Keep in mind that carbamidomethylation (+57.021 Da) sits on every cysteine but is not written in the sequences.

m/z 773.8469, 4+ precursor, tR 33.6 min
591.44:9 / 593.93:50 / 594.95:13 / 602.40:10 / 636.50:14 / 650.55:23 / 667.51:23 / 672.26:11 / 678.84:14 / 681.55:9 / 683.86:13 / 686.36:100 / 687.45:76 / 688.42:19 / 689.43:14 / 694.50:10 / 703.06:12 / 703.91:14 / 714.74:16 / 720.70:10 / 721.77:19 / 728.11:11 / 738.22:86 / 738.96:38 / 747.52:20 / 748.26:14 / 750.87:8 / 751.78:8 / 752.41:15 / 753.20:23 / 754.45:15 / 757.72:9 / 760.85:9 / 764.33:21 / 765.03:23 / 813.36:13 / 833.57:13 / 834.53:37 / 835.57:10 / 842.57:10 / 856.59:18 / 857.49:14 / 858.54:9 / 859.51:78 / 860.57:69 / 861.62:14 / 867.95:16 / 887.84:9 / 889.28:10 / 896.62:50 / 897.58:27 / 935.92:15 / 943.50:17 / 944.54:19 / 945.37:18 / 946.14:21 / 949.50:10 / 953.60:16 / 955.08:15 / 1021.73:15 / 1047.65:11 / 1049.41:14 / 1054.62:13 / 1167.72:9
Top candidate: MVTEWGMSEHLGPMTFGHDDGGEVFLGR [near certain, 99%]
Elemental formula: C135H198N36O42S3
Theoretical neutral mass: 3091.3626 Da
Mass error: -1.3 ppm
Protein match: ATP-dependent zinc metalloprotease FtsH (ftsH, A0AAC9QTL7)
Measured neutral mass: 3091.358 Da
Labelled peaks: [(686.36, "b(6)-H2O+"), (896.62, "y(17)++"), (834.53, "y(8)+"), (867.95, "y(16)++ or b(24)+++"), (1021.73, "y(19)++"), (835.57, "y(8)+ iso1"), (949.50, "y(9)+"), (591.44, "y(5)+")]

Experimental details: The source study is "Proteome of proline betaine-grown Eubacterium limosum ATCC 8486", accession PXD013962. The sample was prepared from Eubacterium limosum. Sample conditions: strain: ATCC 8486; material: cells; medium: defined medium with 50 mM proline betaine; treatment: growth substrate proline betaine. The proteins were cleaved with trypsin. The mass spectrometer was Orbitrap Fusion. MS2 resolution: low (0.5 m/z tolerance).